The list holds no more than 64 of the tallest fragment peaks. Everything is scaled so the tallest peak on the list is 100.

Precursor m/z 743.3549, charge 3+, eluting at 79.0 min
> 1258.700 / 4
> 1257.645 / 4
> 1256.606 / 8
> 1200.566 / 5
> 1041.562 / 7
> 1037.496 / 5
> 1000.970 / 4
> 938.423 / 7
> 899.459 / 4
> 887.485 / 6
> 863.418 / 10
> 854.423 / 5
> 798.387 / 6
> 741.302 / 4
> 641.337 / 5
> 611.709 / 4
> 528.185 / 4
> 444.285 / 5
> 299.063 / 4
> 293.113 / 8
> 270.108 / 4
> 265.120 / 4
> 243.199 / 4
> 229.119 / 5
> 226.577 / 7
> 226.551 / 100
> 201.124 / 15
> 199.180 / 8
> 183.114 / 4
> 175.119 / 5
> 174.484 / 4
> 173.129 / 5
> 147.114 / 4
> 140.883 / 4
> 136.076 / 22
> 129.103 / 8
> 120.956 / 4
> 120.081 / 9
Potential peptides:
1) EVYELLSGHYVEDDVASFR, 90%
Modifications: none
Molecular formula: C100H146N24O34
Calculated monoisotopic mass: 2227.0433 Da
Error: -0.2 ppm
Bonds covered: 6 of 18
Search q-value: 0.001
Precursor neutral mass: 2227.043 Da
Stretches of unproven order: E1-V2, Y3-E4, L5-H9, E12-F18
Peak labels: 175.119 is y1; 938.423 is y8; 1037.496 is y9; 1200.566 is y10; 854.423 is y15++; 229.119 is b2; 201.124 is a2; 120.081 is imm(F); 136.076 is imm(Y)

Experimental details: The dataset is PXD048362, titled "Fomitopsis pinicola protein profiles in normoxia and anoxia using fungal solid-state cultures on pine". This sample is of Fomitopsis pinicola origin. Proteins were cut into peptides with trypsin. Mass spectrometer: Orbitrap Exploris 480.